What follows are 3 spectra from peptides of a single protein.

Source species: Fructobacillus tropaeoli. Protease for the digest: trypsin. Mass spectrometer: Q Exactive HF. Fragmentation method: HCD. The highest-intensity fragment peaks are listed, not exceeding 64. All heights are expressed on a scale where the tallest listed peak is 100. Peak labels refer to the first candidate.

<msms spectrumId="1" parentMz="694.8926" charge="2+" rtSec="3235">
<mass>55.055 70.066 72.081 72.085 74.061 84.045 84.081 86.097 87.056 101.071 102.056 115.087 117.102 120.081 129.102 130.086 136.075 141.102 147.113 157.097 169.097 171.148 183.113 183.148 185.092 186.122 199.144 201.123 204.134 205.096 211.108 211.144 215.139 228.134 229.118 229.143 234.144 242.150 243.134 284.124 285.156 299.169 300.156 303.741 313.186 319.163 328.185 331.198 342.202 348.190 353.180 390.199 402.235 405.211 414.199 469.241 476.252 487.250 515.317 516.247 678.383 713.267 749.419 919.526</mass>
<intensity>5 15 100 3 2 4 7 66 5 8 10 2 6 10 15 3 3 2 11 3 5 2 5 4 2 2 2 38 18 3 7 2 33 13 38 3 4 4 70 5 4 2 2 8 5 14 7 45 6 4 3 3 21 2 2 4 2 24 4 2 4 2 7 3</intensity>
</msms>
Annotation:
- 147.113: y(1)
- 234.144: y(2)
- 331.198: y(3)
- 402.235: y(4)
- 515.317: y(5)
- 678.383: y(6)
- 749.419: y(7)
- 919.526: y(9)
- 243.134: b(2)
- 342.202: b(3)
- 129.102: y(1)-H2O
- 130.086: y(1)-NH3
- 313.186: y(3)-H2O
- 215.139: a(2)
- 141.102: internal-AP-CO
- 157.097: internal-PS-CO
- 169.097: internal-AP
- 185.092: internal-PS
- 201.123: internal-EV-CO
- 211.108: internal-EV-H2O
- 228.134: internal-VQ
- 229.118: internal-EV
- 242.150: internal-GLA
- 285.156: internal-VQG
- 299.169: internal-QGL
- 348.190: internal-LAY
- 405.211: internal-GLAY
- 414.199: internal-EVQG
- 70.066: Imm-P
- 72.081: Imm-V
- 84.045: Imm-E-H2O
- 84.081: Imm-K-NH3
- 86.097: Imm-L/I
- 101.071: Imm-Q
- 102.056: Imm-E
- 136.075: Imm-Y
Potential peptides:
- LEVQGLAYLAPSK (prob. 99%)

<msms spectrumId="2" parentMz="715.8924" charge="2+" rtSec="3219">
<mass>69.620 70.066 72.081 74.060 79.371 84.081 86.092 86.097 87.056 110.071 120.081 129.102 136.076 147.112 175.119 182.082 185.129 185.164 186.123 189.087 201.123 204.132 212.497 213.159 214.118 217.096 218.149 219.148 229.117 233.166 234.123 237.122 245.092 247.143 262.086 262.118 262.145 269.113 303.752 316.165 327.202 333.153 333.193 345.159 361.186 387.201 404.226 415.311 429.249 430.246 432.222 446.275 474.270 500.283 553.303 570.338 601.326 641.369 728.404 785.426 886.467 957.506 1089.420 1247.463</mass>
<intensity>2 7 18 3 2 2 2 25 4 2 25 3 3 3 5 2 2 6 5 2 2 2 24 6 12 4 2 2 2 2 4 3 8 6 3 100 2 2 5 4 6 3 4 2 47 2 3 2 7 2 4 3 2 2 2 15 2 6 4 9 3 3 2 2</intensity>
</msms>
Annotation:
- 175.119: y(1)
- 570.338: y(6)
- 641.369: y(7)
- 728.404: y(8)
- 785.426: y(9)
- 886.467: y(10)
- 957.506: y(11)
- 262.118: b(2)
- 361.186: b(3)
- 474.270: b(4)
- 553.303: y(6)-NH3
- 245.092: b(2)-NH3
- 234.123: a(2)
- 333.193: a(3)
- 446.275: a(4)
- 185.129: internal-IA
- 185.164: internal-VI-CO
- 186.123: internal-NV-CO
- 213.159: internal-VI
- 214.118: internal-NV
- 327.202: internal-NVI
- 70.066: Imm-P
- 72.081: Imm-V
- 74.060: Imm-T
- 86.097: Imm-L/I
- 87.056: Imm-N
- 120.081: Imm-F
Potential peptides:
- FNVIATGSAPGAGLR (prob. 99%)

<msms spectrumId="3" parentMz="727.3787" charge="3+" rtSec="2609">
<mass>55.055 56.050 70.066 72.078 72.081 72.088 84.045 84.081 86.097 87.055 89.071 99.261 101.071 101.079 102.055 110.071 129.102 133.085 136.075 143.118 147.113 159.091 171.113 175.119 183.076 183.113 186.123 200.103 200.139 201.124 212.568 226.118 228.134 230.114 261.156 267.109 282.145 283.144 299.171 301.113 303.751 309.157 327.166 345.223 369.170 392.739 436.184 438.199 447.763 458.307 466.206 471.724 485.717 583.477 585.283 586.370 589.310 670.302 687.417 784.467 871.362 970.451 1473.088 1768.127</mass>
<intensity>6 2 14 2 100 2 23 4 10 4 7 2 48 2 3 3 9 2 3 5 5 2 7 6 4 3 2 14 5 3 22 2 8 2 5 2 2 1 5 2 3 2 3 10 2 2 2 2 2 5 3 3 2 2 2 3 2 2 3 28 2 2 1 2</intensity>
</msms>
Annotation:
- 175.119: y(1)
- 345.223: y(3)
- 458.307: y(4)
- 586.370: y(5)
- 687.417: y(6)
- 784.467: y(7)
- 392.739: y(7)^2
- 200.103: b(2)
- 466.206: b(4)
- 670.302: b(6)
- 871.362: b(8)
- 436.184: b(8)^2
- 970.451: b(9)
- 485.717: b(9)^2
- 447.763: y(8)-H2O^2
- 183.076: b(2)-NH3
- 143.118: internal-VA-CO
- 171.113: internal-VA
- 200.139: internal-VQ-CO
- 226.118: internal-QP
- 228.134: internal-VQ
- 230.114: internal-TQ
- 267.109: internal-EH
- 299.171: internal-QVA
- 309.157: internal-QPT-H2O
- 327.166: internal-QPT
- 70.066: Imm-P
- 72.081: Imm-V
- 84.045: Imm-E-H2O
- 86.097: Imm-L/I
- 87.055: Imm-N
- 101.071: Imm-Q
- 102.055: Imm-E
- 110.071: Imm-H
Potential peptides:
- AQEHFGSNVQVAQPTQIGLR (prob. 99%)

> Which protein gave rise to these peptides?
Cell division protein FtsA (ftsA, A0A3F3GYV8).

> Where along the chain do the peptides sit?
FNVIATGSAPGAGLR (29-43), LEVQGLAYLAPSK (152-164), AQEHFGSNVQVAQPTQIGLR (338-357).

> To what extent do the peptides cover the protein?
Residues covered: 48; residues in the protein: 450; coverage: 11%.